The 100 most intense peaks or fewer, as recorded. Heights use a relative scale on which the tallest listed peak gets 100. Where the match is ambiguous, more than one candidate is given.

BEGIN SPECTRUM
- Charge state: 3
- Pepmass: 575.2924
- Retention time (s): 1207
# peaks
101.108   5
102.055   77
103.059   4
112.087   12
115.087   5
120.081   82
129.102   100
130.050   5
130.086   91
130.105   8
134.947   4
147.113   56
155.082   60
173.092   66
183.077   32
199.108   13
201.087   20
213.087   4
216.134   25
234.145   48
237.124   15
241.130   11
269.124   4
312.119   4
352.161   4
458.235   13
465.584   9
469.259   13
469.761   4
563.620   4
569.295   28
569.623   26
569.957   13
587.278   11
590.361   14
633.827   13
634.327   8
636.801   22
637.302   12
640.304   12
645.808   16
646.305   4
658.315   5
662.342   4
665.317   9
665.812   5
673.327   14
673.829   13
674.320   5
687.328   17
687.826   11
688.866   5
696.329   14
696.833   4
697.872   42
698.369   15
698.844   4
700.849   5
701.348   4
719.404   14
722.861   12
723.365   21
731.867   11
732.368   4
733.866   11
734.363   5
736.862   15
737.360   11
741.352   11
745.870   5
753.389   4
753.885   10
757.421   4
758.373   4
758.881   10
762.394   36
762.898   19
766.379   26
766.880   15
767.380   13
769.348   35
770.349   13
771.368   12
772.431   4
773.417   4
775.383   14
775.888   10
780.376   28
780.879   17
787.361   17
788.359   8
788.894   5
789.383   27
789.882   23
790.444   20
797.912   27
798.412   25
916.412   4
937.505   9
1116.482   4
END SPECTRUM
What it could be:
  EAETRAEFAERTVSK [99%]
Modifications: none
Elemental formula: C72H118N22O27
Bond coverage: 13 of 14
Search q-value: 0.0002
From protein: Tropomyosin alpha-4 chain (Tpm4, Q6IRU2)
Protein positions: 198-212
Species: Mus musculus
Residues the ladder does not order: T4-R5
Fragment assignments:
101.108: imm. K
102.055: a(1)
103.059: a(1)+i
112.087: imm. R-NH3
120.081: imm. F
129.102: y(1)-H2O
130.086: y(1)-NH3
130.105: y(1)-H2O+i
147.113: y(1)
173.092: a(2)
183.077: b(2)-H2O
201.087: b(2)
216.134: y(2)-H2O
234.145: y(2)
312.119: b(3)-H2O
458.235: int. AETR
465.584: y(12)³⁺
469.259: y(8)²⁺
469.761: y(8)²⁺+i
569.295: y(10)²⁺
587.278: b(5)
590.361: y(5)
636.801: b(11)-H2O²⁺
637.302: b(11)-H2O²⁺+i
640.304: b(6)-H2O
645.808: b(11)²⁺
646.305: b(11)²⁺+i
658.315: b(6)
687.328: b(12)-H2O²⁺
687.826: b(12)-H2O²⁺+i
688.866: y(12)-H2O²⁺
696.329: b(12)²⁺
696.833: b(12)²⁺+i
697.872: y(12)²⁺
698.369: y(12)²⁺+i
719.404: y(6)
736.862: b(13)-H2O²⁺
737.360: b(13)-H2O²⁺+i
745.870: b(13)²⁺
753.389: y(13)-H2O²⁺
753.885: y(13)-NH3²⁺
762.394: y(13)²⁺
762.898: y(13)²⁺+i
769.348: b(7)-H2O
770.349: b(7)-H2O+i
772.431: y(7)-H2O
773.417: y(7)-NH3
780.376: b(14)-H2O²⁺
780.879: b(14)-H2O²⁺+i
787.361: b(7)
788.359: b(7)+i
789.383: b(14)²⁺
789.882: b(14)²⁺+i
790.444: y(7)
797.912: y(14)²⁺
798.412: y(14)²⁺+i
916.412: b(8)-H2O
937.505: y(8)

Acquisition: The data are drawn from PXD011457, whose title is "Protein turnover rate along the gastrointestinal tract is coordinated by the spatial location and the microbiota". Source species: Mus musculus. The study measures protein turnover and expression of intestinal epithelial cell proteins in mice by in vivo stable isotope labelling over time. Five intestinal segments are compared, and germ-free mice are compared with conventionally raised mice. Experimental condition: treatment: germ-free. The proteins were cleaved with trypsin. The fragmentation method was HCD.